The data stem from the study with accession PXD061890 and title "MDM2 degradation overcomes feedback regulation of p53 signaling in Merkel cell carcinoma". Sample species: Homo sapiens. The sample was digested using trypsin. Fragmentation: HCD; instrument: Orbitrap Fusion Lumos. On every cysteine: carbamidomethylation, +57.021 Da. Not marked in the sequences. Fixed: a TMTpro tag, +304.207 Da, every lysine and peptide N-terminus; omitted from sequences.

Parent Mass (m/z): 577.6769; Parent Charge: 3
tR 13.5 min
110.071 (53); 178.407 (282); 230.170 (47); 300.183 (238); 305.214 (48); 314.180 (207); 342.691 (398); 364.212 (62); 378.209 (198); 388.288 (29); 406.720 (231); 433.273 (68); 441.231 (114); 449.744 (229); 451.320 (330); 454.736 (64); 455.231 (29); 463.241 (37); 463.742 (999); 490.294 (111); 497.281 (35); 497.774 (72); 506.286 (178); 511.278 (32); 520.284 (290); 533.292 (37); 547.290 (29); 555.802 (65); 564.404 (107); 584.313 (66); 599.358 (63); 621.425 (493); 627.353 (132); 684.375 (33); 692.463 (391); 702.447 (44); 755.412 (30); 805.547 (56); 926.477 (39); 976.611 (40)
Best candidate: QGHGAGNLAGLK
Chance of being right: 99%
Formula: C63[13C]14H129N19[15N]4O21; Monoisotopic mass: 1730.0084 Da; Precursor error: +0.2 ppm; Matched intensity: 77%; Bond coverage: 11 of 11; Peptide ends: one end was not made by the enzyme; Residues whose order the peaks leave open: none
Peak identities:
- y1, 451.32
- y2, 564.40
- y3, 621.43
- y4, 692.46
- y5, 805.55
- y7, 976.61
- b1, 433.27
- b2, 490.29
- b3, 627.35
- b3++, 314.18
- b4, 684.38
- b4++, 342.69
- b5, 755.41
- b5++, 378.21
- b6++, 406.72
- b7, 926.48
- b7++, 463.74
- b8++, 520.28
- b9++, 555.80
- b10++, 584.31
- b7-H2O++, 454.74
- b7-NH3++, 455.23
- b8-H2O++, 511.28
- b9-NH3++, 547.29
- a3, 599.36
- imm(H), 110.07
- whole tag, 305.21